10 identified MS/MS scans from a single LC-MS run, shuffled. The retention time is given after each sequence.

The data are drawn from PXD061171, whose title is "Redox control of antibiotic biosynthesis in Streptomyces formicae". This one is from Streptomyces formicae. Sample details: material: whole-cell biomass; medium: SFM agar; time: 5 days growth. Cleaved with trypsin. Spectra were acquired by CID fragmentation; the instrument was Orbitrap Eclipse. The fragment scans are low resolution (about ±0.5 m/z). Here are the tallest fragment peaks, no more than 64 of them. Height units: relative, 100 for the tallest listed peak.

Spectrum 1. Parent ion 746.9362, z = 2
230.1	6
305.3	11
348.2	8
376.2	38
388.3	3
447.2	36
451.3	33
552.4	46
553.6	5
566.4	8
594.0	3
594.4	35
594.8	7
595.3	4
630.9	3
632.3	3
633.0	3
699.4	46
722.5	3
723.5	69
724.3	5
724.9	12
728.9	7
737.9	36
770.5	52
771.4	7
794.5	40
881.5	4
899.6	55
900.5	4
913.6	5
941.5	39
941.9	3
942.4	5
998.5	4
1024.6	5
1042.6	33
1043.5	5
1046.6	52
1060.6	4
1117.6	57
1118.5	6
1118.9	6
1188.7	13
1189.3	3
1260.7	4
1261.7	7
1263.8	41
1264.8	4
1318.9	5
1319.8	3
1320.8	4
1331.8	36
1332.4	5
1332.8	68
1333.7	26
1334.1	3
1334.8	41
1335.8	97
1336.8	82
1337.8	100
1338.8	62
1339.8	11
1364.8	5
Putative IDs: {"(tmtpro)-AAFEAFTK(tmtpro)": "near certain, 99%"}
Peak labels:
* 348.2 = a1
* 376.2 = b1
* 447.2 = b2
* 451.3 = y1
* 552.4 = y2
* 553.6 = y2 M+1
* 566.4 = a3
* 594.4 = b3
* 699.4 = y3
* 723.5 = b4
* 724.3 = b4 M+1
* 737.9 = precursor-H2O++
* 770.5 = y4
* 771.4 = y4 M+1
* 794.5 = b5
* 881.5 = y5-H2O
* 899.6 = y5
* 900.5 = y5 M+1
* 913.6 = a6
* 941.5 = b6
* 1024.6 = b7-H2O
* 1042.6 = b7
* 1043.5 = b7 M+1
* 1046.6 = y6
* 1117.6 = y7
* 1118.5 = y7 M+1
Retention time: 76.4 min

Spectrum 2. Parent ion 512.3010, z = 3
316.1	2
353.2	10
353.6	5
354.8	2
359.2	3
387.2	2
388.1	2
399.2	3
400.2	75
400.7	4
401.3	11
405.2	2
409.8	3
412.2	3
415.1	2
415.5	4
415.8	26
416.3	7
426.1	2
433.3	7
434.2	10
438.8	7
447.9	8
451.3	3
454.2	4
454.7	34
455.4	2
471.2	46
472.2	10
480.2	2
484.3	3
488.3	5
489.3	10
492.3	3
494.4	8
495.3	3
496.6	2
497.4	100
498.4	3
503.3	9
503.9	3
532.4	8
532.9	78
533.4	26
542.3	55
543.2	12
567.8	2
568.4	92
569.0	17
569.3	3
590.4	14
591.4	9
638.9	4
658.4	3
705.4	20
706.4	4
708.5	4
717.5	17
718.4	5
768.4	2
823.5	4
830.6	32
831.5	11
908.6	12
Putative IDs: {"(tmtpro)-LALDLYAAPAGR": "near certain, 99%"}
Peak labels:
* 353.2 = y7++
* 400.2 = y4
* 409.8 = y8++
* 415.8 = b5++
* 471.2 = y5
* 472.2 = y5 M+1
* 489.3 = b2
* 497.4 = b6++
* 532.9 = b7++
* 542.3 = y6
* 543.2 = y6 M+1
* 568.4 = b8++
* 705.4 = y7
* 706.4 = y7 M+1
* 717.5 = b4
* 718.4 = b4 M+1
* 830.6 = b5
* 831.5 = b5 M+1
Retention time: 82.6 min

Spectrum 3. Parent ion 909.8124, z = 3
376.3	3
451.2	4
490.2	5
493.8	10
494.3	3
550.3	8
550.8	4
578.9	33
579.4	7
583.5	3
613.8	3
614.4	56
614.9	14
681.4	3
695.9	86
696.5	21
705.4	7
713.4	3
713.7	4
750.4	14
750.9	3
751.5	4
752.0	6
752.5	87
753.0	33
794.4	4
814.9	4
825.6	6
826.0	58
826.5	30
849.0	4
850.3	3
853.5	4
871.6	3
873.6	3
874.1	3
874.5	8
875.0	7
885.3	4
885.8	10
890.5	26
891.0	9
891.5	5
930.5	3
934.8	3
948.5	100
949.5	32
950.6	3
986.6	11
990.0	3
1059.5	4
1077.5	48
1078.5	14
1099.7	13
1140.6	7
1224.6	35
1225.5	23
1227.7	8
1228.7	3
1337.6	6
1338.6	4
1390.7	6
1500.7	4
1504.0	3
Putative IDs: {"(tmtpro)-ATEVPAILGAYLFEPTPYADER": "near certain, 99%"}
Peak labels:
* 376.3 = b1
* 490.2 = y4
* 493.8 = b7++
* 550.3 = b8++
* 578.9 = b9++
* 614.4 = b10++
* 695.9 = b11++
* 705.4 = b4
* 750.4 = y6
* 750.9 = y12++
* 752.5 = b12++
* 814.9 = y14++
* 826.0 = b13++
* 871.6 = y15++
* 873.6 = b6
* 890.5 = b14++
* 948.5 = y8
* 949.5 = y8 M+1
* 986.6 = b7
* 1059.5 = y9-H2O
* 1077.5 = y9
* 1078.5 = y9 M+1
* 1099.7 = b8
* 1224.6 = y10
* 1225.5 = y10 M+1
* 1227.7 = b10
* 1228.7 = b10 M+1
* 1337.6 = y11
* 1338.6 = y11 M+1
* 1390.7 = b11
* 1500.7 = y12
* 1504.0 = b12
Retention time: 105.4 min

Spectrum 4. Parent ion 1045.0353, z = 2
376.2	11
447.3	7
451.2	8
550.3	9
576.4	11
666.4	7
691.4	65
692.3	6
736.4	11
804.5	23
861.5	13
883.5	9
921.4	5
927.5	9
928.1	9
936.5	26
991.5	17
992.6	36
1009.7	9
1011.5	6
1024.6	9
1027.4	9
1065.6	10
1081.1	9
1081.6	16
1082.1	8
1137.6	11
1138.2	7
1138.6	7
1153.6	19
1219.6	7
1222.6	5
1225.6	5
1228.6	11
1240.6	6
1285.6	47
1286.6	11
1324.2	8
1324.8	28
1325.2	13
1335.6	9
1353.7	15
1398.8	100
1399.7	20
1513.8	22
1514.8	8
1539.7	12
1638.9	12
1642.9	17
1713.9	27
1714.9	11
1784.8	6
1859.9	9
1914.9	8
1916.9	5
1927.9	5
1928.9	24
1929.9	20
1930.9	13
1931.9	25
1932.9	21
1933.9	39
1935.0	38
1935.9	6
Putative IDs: {"(tmtpro)-AAEDIGYESLWVFER": "near certain, 99%"}
Peak labels:
* 376.2 = b1
* 447.3 = b2
* 451.2 = y3
* 550.3 = y4
* 576.4 = b3
* 691.4 = b4
* 692.3 = b4 M+1
* 736.4 = y5
* 804.5 = b5
* 861.5 = b6
* 936.5 = y7
* 1024.6 = b7
* 1065.6 = y8
* 1153.6 = b8
* 1222.6 = b9-H2O
* 1228.6 = y9
* 1240.6 = b9
* 1285.6 = y10
* 1286.6 = y10 M+1
* 1353.7 = b10
* 1398.8 = y11
* 1399.7 = y11 M+1
* 1513.8 = y12
* 1514.8 = y12 M+1
* 1539.7 = b11
* 1638.9 = b12
* 1642.9 = y13
* 1713.9 = y14
* 1714.9 = y14 M+1
* 1914.9 = b14
Retention time: 97.0 min

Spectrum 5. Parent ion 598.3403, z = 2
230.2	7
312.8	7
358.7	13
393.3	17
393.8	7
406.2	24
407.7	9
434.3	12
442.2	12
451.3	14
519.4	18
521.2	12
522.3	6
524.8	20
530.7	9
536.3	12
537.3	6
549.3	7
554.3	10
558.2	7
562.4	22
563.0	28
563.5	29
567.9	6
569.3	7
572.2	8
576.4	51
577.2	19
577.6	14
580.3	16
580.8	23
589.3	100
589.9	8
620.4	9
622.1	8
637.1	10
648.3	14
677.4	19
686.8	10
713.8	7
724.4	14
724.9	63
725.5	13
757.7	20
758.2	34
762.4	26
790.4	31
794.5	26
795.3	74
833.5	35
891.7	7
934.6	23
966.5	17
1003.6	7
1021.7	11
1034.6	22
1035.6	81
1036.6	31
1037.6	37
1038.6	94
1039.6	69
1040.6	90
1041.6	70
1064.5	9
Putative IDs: {"(tmtpro)-TIGWATSR": "near certain, 99%"}
Peak labels:
* 406.2 = b1
* 434.3 = y4
* 519.4 = b2
* 576.4 = b3
* 577.2 = b3 M+1
* 589.3 = precursor-H2O++
* 620.4 = y5
* 677.4 = y6
* 762.4 = b4
* 790.4 = y7
* 833.5 = b5
* 934.6 = b6
* 1003.6 = b7-H2O
* 1021.7 = b7
Retention time: 61.0 min

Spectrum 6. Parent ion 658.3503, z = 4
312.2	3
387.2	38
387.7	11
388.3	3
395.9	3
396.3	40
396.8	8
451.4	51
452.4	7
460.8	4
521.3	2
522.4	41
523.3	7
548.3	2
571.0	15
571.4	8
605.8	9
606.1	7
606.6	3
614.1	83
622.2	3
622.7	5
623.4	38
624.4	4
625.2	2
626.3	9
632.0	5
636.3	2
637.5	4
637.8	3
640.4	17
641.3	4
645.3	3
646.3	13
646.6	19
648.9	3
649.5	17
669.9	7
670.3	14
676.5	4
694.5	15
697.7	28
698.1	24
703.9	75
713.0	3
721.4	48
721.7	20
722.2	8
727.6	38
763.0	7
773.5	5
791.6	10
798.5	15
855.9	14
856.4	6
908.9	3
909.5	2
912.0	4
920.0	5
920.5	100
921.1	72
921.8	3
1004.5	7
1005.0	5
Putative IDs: {"(tmtpro)-LAAYAGHHEGGGVADEPATAK(tmtpro)": "near certain, 99%"}
Peak labels:
* 312.2 = y3++
* 396.3 = y5++
* 451.4 = y1
* 452.4 = y1 M+1
* 460.8 = y6++
* 522.4 = y2
* 523.3 = y2 M+1
* 571.0 = b15+++
* 614.1 = b16+++
* 623.4 = y3
* 624.4 = y3 M+1
* 632.0 = y10++
* 646.6 = b17+++
* 670.3 = b18+++
* 694.5 = y4
* 703.9 = b19+++
* 727.6 = b20+++
* 763.0 = b13++
* 791.6 = y5
* 798.5 = b14++
* 855.9 = b15++
* 920.5 = y6 or b16++
Retention time: 53.8 min

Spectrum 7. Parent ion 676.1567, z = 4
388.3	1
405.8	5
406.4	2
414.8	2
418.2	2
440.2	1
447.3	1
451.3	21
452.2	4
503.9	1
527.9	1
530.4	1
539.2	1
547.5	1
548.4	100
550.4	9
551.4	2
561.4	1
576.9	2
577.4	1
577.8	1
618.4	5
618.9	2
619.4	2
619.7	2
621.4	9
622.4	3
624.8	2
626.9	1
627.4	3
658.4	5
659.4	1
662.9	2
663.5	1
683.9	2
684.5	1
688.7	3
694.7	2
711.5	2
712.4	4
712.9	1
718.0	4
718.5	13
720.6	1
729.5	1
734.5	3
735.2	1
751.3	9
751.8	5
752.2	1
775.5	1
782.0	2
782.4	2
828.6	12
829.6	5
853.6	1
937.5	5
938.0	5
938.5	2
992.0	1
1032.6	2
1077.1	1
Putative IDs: {"(tmtpro)-LPITVPAGVDVTIDGQTVAVK(tmtpro)": "near certain, 99%"}
Peak labels:
* 451.3 = y1
* 452.2 = y1 M+1
* 550.4 = y2
* 551.4 = y2 M+1
* 621.4 = y3
* 622.4 = y3 M+1
* 711.5 = b4-H2O
* 718.0 = y11++
* 734.5 = b12++
* 782.0 = b13-H2O++
* 828.6 = b5
* 829.6 = b5 M+1
* 937.5 = y16++
Retention time: 95.8 min

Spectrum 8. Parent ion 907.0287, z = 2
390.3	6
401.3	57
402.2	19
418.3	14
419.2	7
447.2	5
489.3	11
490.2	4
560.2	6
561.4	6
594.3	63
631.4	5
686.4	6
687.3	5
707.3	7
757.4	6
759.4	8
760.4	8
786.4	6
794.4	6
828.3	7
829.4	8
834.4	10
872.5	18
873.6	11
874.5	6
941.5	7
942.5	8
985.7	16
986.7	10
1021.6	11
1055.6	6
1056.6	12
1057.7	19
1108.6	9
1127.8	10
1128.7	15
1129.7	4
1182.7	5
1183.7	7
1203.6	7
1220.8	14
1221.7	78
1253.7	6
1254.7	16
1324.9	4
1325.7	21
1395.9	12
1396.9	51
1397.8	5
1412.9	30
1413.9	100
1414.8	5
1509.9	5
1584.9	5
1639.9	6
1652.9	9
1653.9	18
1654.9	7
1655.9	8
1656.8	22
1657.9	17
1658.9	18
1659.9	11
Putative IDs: {"(tmtpro)-LAAAQLLAAGLDPER": "near certain, 99%"}
Peak labels:
* 390.3 = a1
* 401.3 = y3
* 402.2 = y3 M+1
* 418.3 = b1
* 489.3 = b2
* 490.2 = b2 M+1
* 560.2 = b3
* 631.4 = b4
* 686.4 = y6
* 757.4 = y7
* 759.4 = b5
* 828.3 = y8
* 872.5 = b6
* 873.6 = b6 M+1
* 941.5 = y9
* 985.7 = b7
* 986.7 = b7 M+1
* 1056.6 = b8
* 1127.8 = b9
* 1182.7 = y11
* 1253.7 = y12
* 1324.9 = y13
* 1395.9 = y14 or b12-NH3
* 1412.9 = b12
* 1509.9 = b13
Retention time: 95.7 min

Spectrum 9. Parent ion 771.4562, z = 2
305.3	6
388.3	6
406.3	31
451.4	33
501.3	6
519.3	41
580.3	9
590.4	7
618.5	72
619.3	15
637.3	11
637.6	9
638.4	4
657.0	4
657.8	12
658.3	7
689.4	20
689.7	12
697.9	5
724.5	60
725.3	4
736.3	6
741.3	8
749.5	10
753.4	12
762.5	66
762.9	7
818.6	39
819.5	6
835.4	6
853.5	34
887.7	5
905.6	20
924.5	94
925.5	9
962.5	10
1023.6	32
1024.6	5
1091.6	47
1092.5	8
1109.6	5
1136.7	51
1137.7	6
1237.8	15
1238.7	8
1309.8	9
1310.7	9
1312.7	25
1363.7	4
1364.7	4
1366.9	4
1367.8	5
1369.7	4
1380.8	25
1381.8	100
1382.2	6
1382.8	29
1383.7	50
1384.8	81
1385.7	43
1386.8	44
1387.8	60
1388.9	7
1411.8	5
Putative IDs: {"(tmtpro)-TLVAESGEK(tmtpro)": "near certain, 99%"}
Peak labels:
* 406.3 = b1
* 451.4 = y1
* 501.3 = b2-H2O
* 519.3 = b2
* 580.3 = y2
* 590.4 = a3
* 618.5 = b3
* 619.3 = b3 M+1
* 637.3 = y3
* 689.4 = b4
* 724.5 = y4
* 725.3 = y4 M+1
* 762.5 = precursor-H2O++
* 818.6 = b5
* 819.5 = b5 M+1
* 835.4 = y5-H2O
* 853.5 = y5
* 887.7 = b6-H2O
* 905.6 = b6
* 924.5 = y6
* 925.5 = y6 M+1
* 962.5 = b7
* 1023.6 = y7
* 1024.6 = y7 M+1
* 1091.6 = b8
* 1092.5 = b8 M+1
* 1136.7 = y8
* 1137.7 = y8 M+1
Retention time: 56.1 min

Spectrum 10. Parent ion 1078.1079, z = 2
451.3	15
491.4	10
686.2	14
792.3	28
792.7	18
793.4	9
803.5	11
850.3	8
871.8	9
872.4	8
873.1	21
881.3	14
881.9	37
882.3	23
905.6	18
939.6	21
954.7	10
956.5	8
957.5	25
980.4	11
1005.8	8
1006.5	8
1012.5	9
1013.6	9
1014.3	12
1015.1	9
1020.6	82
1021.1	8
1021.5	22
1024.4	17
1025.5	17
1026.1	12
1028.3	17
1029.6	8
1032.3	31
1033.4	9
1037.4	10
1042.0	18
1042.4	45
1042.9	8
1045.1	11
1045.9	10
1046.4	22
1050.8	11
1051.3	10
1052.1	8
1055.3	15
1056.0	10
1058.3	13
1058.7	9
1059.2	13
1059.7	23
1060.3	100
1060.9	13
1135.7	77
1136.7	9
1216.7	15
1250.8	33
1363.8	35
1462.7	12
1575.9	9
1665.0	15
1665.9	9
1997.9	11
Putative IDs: {"(tmtpro)-WWDIDPVFVLEK(tmtpro)": "near certain, 99%"}
Peak labels:
* 451.3 = y1
* 491.4 = b1
* 792.7 = y4
* 905.6 = b4
* 939.6 = y5
* 1020.6 = b5
* 1135.7 = y7
* 1136.7 = y7 M+1
* 1216.7 = b7
* 1250.8 = y8
* 1363.8 = y9
* 1462.7 = b9
* 1575.9 = b10
* 1665.0 = y11
* 1665.9 = y11 M+1
Retention time: 110.3 min